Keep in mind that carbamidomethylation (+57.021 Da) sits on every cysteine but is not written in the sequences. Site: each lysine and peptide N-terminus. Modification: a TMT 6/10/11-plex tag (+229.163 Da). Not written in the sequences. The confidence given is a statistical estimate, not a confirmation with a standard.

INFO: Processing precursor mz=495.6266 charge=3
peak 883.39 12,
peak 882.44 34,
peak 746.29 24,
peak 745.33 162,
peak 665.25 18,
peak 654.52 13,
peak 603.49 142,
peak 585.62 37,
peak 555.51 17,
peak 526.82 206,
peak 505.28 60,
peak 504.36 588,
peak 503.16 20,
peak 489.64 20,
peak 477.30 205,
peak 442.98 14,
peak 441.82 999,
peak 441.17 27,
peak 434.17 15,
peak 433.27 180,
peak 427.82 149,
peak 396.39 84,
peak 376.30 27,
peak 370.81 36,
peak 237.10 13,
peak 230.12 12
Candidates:
- ELLCHVAGK [very strong]
Chemical formula: C60[13C]8H115N15[15N]2O17S
Bonds covered: 6 of 8
Protein: Phospholipase A and acyltransferase 3 (Plaat3, Q8R3U1)
Protein positions: 63-71
Organism: Mus musculus
Observed mass: 1483.858 Da
Stretches of unproven order: E1-L3
Labelled peaks:
* 370.81 = y5++
* 376.30 = y1
* 433.27 = y2
* 434.17 = y2 isotope
* 441.82 = b5++
* 504.36 = y3
* 505.28 = y3 isotope
* 526.82 = b7++
* 585.62 = b3
* 603.49 = y4
* 745.33 = b4
* 746.29 = b4 isotope
* 882.44 = b5
* 883.39 = b5 isotope

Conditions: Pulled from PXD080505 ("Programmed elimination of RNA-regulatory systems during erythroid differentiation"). Species in the dataset: Homo sapiens and Mus musculus. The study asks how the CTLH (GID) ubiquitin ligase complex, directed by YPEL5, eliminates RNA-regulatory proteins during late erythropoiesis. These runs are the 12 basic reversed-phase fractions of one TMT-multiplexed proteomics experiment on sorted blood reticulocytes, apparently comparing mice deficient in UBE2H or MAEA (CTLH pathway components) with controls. The enzyme used for digestion was trypsin. Acquired with CID fragmentation. The fragment scans are low resolution (about ±0.5 m/z).